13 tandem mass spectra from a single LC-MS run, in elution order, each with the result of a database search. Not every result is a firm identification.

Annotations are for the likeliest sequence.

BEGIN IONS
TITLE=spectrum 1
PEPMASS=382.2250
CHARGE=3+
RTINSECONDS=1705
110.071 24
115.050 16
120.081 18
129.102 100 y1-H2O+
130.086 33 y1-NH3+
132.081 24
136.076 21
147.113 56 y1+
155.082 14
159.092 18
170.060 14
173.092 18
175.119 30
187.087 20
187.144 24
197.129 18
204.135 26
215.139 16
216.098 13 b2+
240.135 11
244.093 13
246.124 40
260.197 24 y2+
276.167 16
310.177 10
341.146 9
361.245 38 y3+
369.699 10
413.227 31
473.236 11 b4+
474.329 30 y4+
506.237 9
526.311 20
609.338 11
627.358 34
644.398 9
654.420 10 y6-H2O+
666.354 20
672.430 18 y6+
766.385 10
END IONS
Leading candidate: NTKEPTLTLK (confidence 99%)
Elemental formula: C50H89N13O17 | Error: +2.8 ppm

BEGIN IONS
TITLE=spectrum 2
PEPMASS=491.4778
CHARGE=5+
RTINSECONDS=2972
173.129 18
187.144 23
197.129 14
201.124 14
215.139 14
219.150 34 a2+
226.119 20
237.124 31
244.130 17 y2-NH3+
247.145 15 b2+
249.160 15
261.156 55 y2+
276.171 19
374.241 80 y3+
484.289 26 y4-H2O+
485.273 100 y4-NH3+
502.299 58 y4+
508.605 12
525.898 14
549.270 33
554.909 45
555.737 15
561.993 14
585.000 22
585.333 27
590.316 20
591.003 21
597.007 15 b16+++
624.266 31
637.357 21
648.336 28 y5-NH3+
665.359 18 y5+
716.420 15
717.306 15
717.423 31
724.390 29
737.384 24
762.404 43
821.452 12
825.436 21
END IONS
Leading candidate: VFKPLPHENKPLTLSSYQINK (confidence 90%)
Elemental formula: C114H181N29O31 | Error: +1.9 ppm

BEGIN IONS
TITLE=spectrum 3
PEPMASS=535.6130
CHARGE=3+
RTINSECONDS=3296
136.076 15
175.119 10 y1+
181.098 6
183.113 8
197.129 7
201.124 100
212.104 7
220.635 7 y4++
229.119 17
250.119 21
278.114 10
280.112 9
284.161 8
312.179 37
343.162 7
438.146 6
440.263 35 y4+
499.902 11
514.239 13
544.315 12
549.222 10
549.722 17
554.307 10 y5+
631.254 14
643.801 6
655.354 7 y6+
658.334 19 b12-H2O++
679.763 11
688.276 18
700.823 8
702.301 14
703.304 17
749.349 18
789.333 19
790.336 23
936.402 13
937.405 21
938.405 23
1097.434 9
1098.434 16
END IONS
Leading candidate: IPHWDTSLTNPAPR (confidence 90%)
Elemental formula: C72H109N21O21 | Error: +4.0 ppm

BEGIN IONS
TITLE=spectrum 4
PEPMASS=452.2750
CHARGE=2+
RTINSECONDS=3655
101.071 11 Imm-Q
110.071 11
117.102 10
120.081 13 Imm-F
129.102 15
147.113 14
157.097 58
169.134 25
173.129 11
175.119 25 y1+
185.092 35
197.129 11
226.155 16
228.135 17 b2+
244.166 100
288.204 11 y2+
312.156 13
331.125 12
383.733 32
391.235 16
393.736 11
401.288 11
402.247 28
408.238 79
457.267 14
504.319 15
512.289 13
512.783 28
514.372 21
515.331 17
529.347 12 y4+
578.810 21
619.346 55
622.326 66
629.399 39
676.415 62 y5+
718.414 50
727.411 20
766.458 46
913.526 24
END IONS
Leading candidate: VQFLQLR (confidence 90%)
Elemental formula: C42H70N12O10 | Error: +1.8 ppm
Probable co-eluting peptide: SPVDLFPK, charge 2, m/z 451.75; its peaks: y1+ 147.113, b2+ 185.092, y2+ 244.166, y3+ 391.235, y4+ 504.319, y5+ 619.346, y6+ 718.414

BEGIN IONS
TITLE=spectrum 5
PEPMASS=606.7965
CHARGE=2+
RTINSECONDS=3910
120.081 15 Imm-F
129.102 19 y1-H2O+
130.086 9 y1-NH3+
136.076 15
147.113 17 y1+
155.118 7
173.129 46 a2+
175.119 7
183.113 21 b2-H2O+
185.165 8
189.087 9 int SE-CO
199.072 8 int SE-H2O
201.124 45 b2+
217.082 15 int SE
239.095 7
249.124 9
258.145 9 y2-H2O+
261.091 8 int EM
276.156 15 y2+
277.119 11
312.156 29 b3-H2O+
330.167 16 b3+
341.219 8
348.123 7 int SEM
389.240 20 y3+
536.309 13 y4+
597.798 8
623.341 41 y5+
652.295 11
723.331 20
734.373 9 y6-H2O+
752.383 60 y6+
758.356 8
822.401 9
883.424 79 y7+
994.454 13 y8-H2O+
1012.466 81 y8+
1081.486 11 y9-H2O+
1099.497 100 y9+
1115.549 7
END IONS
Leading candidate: LSEMESFLEK (confidence 99%)
Elemental formula: C53H85N11O19S | Error: +3.3 ppm

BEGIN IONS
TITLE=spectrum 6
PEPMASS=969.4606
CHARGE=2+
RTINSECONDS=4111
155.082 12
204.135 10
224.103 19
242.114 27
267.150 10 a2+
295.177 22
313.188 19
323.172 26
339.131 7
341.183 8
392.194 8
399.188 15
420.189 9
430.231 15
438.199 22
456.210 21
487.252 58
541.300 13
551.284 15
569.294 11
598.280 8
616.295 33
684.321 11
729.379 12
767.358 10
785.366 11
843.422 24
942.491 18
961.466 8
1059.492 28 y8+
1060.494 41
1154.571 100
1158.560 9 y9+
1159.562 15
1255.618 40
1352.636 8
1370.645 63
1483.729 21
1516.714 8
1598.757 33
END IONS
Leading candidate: FFQEEVVPYHAEWEK (confidence 60%); else other (confidence 40%)

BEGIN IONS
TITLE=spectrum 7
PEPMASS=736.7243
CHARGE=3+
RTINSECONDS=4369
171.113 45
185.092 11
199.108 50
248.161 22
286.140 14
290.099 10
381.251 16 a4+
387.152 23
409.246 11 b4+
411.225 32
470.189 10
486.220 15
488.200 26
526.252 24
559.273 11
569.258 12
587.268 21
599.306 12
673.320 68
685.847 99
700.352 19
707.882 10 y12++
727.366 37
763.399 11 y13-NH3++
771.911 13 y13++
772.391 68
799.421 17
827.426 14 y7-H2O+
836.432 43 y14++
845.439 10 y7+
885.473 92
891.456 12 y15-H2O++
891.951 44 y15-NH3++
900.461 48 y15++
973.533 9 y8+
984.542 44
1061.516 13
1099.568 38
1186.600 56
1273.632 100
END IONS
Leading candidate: (pyro)-QALIQEQEAQIKEQEAQIK (confidence 90%)
Elemental formula: C95H158N26O34 | Error: +3.5 ppm
Probable co-eluting peptide: TPSSDVLVFDYTK, charge 2, m/z 736.37; its peaks: b2+ 199.108, y2+ 248.161, b3+ 286.140, y3+ 411.225, b5+ 488.200, y4+ 526.252, b6+ 587.268, y5+ 673.320, b7+ 700.352, y6+ 772.391, b8+ 799.421, y7+ 885.473, y8+ 984.542, b10+ 1061.516, y9+ 1099.568, y10+ 1186.600, y11+ 1273.632

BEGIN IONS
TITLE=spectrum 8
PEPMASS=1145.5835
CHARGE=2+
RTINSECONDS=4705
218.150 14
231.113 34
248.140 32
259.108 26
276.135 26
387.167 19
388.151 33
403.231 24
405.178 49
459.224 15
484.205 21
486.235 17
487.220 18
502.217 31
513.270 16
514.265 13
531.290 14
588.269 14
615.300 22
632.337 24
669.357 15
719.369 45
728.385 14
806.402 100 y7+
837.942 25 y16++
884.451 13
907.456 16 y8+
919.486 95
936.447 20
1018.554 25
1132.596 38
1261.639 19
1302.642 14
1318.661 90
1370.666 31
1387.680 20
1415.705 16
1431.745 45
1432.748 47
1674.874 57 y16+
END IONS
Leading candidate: VTQDATPGSALDKVTASLC(cam)DLK (confidence 60%); else other (confidence 40%)
Probable co-eluting peptide: QFEVTNSENKPLPSTSEILGENVLSSTQNAAK, charge 3, m/z 1144.91; its peaks: y2+ 218.150, b2+ 276.135, y4+ 403.231, b3+ 405.178, y5+ 531.290, y6+ 632.337, y7+ 719.369, y9+ 919.486, y10+ 1018.554, y11+ 1132.596, y12+ 1261.639, y13+ 1318.661, b12+ 1387.680, y14+ 1431.745

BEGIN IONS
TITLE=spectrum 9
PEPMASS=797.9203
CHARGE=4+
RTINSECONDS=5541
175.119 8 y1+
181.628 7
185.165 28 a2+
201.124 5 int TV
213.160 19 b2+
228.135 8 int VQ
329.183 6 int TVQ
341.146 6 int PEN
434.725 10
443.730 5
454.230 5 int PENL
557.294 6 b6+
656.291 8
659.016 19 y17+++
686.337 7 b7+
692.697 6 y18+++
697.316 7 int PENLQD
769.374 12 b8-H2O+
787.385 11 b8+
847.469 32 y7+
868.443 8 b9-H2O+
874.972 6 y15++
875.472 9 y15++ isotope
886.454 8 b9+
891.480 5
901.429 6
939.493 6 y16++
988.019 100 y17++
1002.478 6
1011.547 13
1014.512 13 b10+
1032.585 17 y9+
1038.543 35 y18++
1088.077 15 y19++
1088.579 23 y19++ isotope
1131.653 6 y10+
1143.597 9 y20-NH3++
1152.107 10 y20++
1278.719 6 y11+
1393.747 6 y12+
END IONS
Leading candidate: IVSGEAETVQVTPENLQDFVGKPVFTVER (confidence 99%)
Elemental formula: C142H226N36O47 | Error: +3.8 ppm

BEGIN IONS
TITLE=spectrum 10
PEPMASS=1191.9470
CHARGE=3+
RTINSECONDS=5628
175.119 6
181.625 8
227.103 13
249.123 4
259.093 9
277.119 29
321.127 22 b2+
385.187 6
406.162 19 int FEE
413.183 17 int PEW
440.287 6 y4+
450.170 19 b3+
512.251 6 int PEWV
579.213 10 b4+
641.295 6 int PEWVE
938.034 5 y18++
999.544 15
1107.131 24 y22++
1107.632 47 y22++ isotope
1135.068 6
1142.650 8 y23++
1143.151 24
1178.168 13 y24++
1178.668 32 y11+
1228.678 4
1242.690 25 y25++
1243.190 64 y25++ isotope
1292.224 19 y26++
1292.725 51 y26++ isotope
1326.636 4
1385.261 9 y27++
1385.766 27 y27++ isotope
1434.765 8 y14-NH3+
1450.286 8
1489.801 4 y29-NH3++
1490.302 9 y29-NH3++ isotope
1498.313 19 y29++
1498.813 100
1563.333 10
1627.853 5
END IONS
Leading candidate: (ac)-MFEEPEWVEAAPAAVGLRPATTQNRPATAPPVK (confidence 90%)
Elemental formula: C160H249N43O48S | Error: +3.0 ppm

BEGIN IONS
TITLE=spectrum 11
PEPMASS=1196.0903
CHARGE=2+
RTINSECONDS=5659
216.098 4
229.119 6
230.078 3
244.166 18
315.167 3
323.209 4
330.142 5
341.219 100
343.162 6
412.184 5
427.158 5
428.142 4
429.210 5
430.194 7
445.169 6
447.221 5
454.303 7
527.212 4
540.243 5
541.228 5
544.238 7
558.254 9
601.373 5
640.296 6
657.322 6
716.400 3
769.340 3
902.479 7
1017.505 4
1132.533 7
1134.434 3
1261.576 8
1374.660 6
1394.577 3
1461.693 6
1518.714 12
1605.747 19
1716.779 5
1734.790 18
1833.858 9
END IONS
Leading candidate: (ac)-ASEEAAVTMVNYYTPVTPHLR (confidence 60%); else EEPPRRPSEEQGRAPELAADR as its M+1 isotope (confidence 10%); else other (confidence 30%)
Another sequence also explains some of the peaks.

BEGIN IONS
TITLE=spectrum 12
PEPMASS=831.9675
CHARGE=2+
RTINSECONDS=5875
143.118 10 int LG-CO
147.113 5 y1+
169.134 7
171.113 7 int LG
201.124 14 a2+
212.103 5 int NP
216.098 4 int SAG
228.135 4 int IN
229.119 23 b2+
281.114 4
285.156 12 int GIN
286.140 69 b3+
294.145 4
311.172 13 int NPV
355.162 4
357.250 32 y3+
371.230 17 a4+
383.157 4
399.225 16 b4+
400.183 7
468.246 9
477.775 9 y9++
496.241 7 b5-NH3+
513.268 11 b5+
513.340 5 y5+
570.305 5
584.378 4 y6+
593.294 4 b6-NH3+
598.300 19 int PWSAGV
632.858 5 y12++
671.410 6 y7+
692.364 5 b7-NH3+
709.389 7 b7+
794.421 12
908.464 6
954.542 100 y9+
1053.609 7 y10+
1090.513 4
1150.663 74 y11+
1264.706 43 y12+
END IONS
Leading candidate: DLGINPVPWSAGVPIK (confidence 99%)
Elemental formula: C78H123N19O21 | Error: +3.8 ppm

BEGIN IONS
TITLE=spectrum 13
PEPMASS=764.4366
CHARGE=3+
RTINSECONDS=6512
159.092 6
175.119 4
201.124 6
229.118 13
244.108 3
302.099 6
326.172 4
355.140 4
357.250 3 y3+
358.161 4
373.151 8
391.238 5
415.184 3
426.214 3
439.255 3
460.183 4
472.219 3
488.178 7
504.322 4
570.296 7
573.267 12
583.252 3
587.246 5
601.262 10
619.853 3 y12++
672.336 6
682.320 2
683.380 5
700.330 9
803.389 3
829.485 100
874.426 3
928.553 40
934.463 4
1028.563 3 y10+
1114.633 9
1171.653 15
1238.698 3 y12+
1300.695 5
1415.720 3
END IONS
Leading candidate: VISTPPTPIFPISDDIGAIPIK (confidence 60%); else other (confidence 40%)
Probable co-eluting peptide: LDEGWVPLDIMIK, charge 2, m/z 764.91; its peaks: b2+ 229.118, b3+ 358.161, y3+ 391.238, b4+ 415.184, y4+ 504.322, b5+ 601.262, b6+ 700.330, y7+ 829.485, y8+ 928.553, y9+ 1114.633, y10+ 1171.653, y11+ 1300.695, y12+ 1415.720

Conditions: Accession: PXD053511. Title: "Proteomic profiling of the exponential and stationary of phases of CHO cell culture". Species: Cricetulus griseus. Recorded for this sample: strain: CHO-K1GS (non-antibody producing); material: cell pellet; medium: CD FortiCHO with 4 mM L-glutamine; treatment: cycloheximide before harvest; dose: 100 µg/ml for 5 min; time: 96 h (exponential phase). Enzyme: trypsin. Precursors were fragmented using HCD; instrument: Orbitrap Eclipse.